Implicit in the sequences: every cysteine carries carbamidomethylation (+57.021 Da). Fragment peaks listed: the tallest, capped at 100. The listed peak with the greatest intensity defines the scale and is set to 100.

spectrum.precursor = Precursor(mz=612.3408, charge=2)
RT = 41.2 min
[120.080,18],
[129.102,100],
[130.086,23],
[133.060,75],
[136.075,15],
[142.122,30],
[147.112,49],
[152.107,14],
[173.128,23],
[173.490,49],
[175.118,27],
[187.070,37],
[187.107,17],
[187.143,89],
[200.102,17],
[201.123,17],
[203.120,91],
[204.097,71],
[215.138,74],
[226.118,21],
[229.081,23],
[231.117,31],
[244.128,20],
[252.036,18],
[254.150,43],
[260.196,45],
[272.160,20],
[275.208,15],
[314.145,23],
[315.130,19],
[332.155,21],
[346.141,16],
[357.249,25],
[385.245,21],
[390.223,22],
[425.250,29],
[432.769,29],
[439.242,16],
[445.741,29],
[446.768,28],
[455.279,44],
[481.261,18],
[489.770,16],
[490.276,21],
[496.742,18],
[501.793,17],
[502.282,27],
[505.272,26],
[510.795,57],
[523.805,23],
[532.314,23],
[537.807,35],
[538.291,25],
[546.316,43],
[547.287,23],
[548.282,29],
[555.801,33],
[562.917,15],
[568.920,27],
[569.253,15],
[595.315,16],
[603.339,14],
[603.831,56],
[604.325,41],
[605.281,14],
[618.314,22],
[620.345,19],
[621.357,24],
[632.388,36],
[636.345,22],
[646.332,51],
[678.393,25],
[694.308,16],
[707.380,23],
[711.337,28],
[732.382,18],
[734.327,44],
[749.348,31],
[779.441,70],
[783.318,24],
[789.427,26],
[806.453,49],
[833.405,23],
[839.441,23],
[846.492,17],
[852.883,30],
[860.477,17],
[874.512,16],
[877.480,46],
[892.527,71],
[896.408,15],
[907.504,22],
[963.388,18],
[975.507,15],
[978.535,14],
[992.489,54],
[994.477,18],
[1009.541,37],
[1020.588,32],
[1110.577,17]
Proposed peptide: LTGIKHELQAN
Probability: 0.99
PTMs: none; Molecular formula: C53H90N16O17; Monoisotopic mass: 1222.6670 Da; Explained intensity: 41%; Cleavages seen: 9 of 10; Source protein: Cofilin-1 (Cfl1, P18760); Location: 128-138; Residues the ladder does not order: H6-E7
Fragment assignments: 133.060 (y1) | 187.070 (y2-NH3) | 187.143 (a2) | 204.097 (y2) | 215.138 (b2) | 254.150 (b3-H2O) | 272.160 (b3) | 314.145 (y3-H2O) | 315.130 (y3-NH3) | 332.155 (y3) | 357.249 (a4) | 385.245 (b4) | 390.223 (b7++) | 446.768 (b8++) | 501.793 (b9-H2O++) | 502.282 (b9-NH3++) | 505.272 (y9++) | 510.795 (b9++) | 537.807 (b10-NH3++) | 546.316 (b10++) | 547.287 (y10-NH3++) | 555.801 (y10++) | 603.339 (precursor-H2O++) | 603.831 (precursor-NH3++) | 632.388 (b6-H2O) | 694.308 (y6-NH3) | 711.337 (y6) | 779.441 (b7) | 839.441 (y7) | 874.512 (b8-H2O) | 892.527 (b8) | 1009.541 (y9) | 1020.588 (b9) | 1110.577 (y10)

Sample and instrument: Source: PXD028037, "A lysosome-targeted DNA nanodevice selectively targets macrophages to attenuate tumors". Material from Mus musculus was analysed. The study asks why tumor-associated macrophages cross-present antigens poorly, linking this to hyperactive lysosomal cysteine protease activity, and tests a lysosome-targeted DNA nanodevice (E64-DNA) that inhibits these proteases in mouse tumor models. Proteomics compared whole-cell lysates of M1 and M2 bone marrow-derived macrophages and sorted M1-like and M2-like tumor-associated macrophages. Peptides were generated by digestion with trypsin. Fragment spectra were generated by HCD and measured on Orbitrap Fusion Lumos.